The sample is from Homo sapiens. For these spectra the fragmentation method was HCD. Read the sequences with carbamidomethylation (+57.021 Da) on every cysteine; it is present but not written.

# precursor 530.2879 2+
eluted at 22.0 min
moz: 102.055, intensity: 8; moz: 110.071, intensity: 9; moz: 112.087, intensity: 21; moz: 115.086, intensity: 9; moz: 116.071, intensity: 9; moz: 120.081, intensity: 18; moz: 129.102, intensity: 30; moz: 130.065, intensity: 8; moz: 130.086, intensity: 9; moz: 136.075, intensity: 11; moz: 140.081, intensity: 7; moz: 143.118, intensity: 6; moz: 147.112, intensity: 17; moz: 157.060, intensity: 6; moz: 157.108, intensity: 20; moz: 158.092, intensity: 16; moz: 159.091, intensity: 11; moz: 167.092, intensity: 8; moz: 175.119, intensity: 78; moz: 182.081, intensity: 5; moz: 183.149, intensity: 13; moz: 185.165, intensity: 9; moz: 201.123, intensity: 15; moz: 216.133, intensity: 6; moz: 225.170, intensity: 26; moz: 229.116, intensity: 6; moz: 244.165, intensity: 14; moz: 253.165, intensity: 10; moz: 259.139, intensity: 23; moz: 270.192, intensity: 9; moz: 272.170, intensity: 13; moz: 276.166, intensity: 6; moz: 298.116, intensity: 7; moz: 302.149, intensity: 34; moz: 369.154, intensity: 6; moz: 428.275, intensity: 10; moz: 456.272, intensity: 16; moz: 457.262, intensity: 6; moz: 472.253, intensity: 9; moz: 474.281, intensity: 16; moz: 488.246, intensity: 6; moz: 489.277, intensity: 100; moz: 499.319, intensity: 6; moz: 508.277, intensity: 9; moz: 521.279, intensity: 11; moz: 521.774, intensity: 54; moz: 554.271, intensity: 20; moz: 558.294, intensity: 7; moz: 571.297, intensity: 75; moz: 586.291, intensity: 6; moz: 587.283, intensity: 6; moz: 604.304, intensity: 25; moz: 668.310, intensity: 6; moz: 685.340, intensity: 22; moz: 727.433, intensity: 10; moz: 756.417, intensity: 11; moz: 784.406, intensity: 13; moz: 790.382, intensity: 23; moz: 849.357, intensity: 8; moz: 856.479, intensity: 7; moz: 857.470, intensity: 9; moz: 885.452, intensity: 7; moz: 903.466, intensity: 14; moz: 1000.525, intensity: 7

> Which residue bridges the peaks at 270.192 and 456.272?
Peak-to-peak difference 186.080; matches tryptophan (W), residue mass 186.079.

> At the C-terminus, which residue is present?
The residue is arginine (R).

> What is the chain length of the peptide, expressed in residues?
Its length is 8 residues.

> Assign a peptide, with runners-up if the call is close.
RIWN(+0.98)NVTR
Confidence: 99%
Lower-ranked matches: none

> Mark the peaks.
m/z 489.277: y4
m/z 175.119: y1
m/z 571.297: b4
m/z 521.774: p-NH3²⁺
m/z 604.304: y5
m/z 790.382: y6
m/z 259.139: y2-NH3
m/z 685.340: b5
m/z 112.087: imm. R-NH3
m/z 554.271: b4-NH3
m/z 157.108: y1-H2O
m/z 456.272: b3
m/z 158.092: y1-NH3
m/z 201.123: internal VT
m/z 903.466: y7
m/z 784.406: b6
m/z 159.091: imm. W
m/z 756.417: a6
m/z 521.279: p-H2O²⁺
m/z 253.165: b2-NH3
m/z 428.275: a3
m/z 472.253: y4-NH3
m/z 270.192: b2
m/z 885.452: b7
m/z 668.310: b5-NH3
m/z 586.291: y5-H2O
m/z 276.166: y2

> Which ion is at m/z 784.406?
m/z: 784.406 | Ion: b6 | Description: the first 6 residues (RIWNNV), charge 1+

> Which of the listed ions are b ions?
b2, b3, b4, b5, b6 and b7.

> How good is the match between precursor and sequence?
Calculated m/z 530.2883 implies an error of -0.8 ppm.

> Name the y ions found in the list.
y1, y2, y4, y5, y6 and y7.